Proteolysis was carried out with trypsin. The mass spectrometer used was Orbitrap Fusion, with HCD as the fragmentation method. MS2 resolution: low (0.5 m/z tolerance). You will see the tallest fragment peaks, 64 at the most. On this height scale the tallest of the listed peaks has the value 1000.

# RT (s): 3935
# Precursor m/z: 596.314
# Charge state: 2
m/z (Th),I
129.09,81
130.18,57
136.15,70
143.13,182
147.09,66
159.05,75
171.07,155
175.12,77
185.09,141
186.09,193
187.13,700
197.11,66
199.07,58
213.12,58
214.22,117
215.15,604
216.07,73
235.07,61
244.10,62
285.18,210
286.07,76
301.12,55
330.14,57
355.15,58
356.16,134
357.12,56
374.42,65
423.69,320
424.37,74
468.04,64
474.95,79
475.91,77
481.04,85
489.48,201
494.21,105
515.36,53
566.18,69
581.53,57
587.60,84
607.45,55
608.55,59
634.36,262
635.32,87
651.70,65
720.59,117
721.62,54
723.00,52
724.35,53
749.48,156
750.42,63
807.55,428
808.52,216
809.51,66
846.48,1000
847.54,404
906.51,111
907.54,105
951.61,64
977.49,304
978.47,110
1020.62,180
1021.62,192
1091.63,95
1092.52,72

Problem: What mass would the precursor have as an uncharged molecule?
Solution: 1190.613 Da, i.e. (m/z − 1.00728) × 2.

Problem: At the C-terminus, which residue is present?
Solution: Arginine (R)

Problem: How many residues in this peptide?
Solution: A total of 10 residues.

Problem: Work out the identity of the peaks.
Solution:
ion	m/z
y1+	175.12
y5+	634.36
y6+	749.48
y7+	846.48
y7++	423.69
y8+	977.49
y8++	489.48
b2+	215.15
y2-H2O+	285.18
y3-H2O+	356.16
b2-H2O+	197.11
a2+	187.13
parent-H2O++	587.60
y5+ M+1	635.32
y6+ M+1	750.42
y7+ M+1	847.54
y8+ M+1	978.47

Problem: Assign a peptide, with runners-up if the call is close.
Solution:
  TLMPDFLAQR (99%)

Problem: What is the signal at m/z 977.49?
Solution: m/z 977.49 = y8+; the last 8 residues (MPDFLAQR), charge 1+.

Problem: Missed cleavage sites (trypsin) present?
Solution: None.

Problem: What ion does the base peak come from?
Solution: Ion: y7+. m/z: 846.48. Corresponds to the last 7 residues (PDFLAQR), charge 1+.

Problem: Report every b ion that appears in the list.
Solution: b2.